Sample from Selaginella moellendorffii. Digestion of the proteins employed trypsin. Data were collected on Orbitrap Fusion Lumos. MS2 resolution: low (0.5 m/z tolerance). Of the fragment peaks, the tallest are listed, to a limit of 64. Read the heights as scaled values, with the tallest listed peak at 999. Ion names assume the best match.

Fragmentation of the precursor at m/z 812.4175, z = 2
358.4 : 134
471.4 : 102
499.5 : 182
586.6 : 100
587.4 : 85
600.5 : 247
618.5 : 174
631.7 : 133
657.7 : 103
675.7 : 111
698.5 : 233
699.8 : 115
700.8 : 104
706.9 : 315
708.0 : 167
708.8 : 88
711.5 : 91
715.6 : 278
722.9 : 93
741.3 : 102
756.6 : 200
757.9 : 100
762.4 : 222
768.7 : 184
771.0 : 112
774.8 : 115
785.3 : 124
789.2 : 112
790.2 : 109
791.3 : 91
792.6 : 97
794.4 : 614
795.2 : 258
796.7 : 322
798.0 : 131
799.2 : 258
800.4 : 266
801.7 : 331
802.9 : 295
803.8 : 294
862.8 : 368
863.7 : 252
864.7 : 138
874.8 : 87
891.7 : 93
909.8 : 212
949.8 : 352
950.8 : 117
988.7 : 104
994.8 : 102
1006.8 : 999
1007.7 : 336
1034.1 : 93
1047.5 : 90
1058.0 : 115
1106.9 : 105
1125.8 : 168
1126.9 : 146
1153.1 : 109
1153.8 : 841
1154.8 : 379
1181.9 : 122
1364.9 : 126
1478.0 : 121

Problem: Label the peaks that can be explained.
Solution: 499.5 (y5), 715.6 (y7 +DT), 862.8 (y8 +F), 949.8 (y9 +S), 1006.8 (y10 +G), 1153.8 (y11 +F), 358.4 (b3 +LDE), 471.4 (b4 +I), 618.5 (b5 +F), 909.8 (b8 +GSF), 1125.8 (b10 +DT), 1364.9 (b13 +PAA), 1478.0 (b14 +L), 988.7 (y10-H2O), 600.5 (y6 or b5-H2O), 698.5 (y13 2+ or y7-NH3), 863.7 (y8 M+1), 950.8 (y9 M+1), 1007.7 (y10 M+1), 1126.9 (b10 M+1), 1154.8 (y11 M+1)

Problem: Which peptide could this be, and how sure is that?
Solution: LDEIFGSFDTPAALK
Estimated confidence: 0.99
Close rivals: none found

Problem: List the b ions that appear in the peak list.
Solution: b3, b4, b5, b8, b10, b13 and b14.

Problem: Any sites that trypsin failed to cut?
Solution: Count: 0.